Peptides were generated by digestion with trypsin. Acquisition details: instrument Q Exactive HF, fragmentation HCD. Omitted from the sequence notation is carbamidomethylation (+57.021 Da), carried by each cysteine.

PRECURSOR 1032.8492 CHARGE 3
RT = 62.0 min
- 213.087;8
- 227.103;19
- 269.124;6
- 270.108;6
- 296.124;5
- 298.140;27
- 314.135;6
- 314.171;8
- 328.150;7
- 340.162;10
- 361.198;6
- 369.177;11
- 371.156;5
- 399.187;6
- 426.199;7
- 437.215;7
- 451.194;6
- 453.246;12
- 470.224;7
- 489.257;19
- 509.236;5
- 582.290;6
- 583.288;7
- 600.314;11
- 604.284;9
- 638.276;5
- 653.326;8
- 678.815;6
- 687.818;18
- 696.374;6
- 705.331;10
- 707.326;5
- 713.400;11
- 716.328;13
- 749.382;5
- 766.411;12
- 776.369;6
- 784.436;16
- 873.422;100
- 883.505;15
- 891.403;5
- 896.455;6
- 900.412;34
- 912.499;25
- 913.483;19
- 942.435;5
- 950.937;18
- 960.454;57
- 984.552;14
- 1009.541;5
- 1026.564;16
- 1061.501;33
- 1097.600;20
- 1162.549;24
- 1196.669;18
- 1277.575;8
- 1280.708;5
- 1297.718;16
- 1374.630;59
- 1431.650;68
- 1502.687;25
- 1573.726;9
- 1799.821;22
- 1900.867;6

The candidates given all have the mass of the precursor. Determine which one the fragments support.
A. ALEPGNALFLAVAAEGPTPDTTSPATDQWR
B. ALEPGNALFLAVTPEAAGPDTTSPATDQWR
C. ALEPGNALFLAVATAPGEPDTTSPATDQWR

Best fit: B
In terms of matched b and y ions, the counts are 23 for A, 30 for B and 23 for C.

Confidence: 0.99
Peak assignments: 361.198 y2, 489.257 y3, 604.284 y4, 705.331 y5, 776.369 y6, 873.422 y7, 437.215 y7^2, 960.454 y8, 1061.501 y9, 1162.549 y10, 1277.575 y11, 1374.630 y12, 687.818 y12^2, 1431.650 y13, 716.328 y13^2, 1502.687 y14, 1573.726 y15, 1799.821 y17, 900.412 y17^2, 1900.867 y18, 950.937 y18^2, 314.171 b3, 582.290 b6, 653.326 b7, 766.411 b8, 913.483 b9, 1026.564 b10, 1097.600 b11, 1196.669 b12, 1297.718 b13, 942.435 y8-H2O, 678.815 y12-H2O^2, 707.326 y13-H2O^2, 891.403 y17-H2O^2, 749.382 b8-NH3, 896.455 b9-NH3, 1009.541 b10-NH3, 213.087 internal PD, 227.103 internal EP, 269.124 internal PGN, 270.108 internal GPD, 296.124 internal PDT-H2O, 298.140 internal PEA, 314.135 internal PDT, 328.150 internal TPE, 340.162 internal PGNA, 369.177 internal PEAA, 371.156 internal GPDT, 399.187 internal TPEA, 426.199 internal PEAAG, 453.246 internal PGNAL, 600.314 internal PGNALF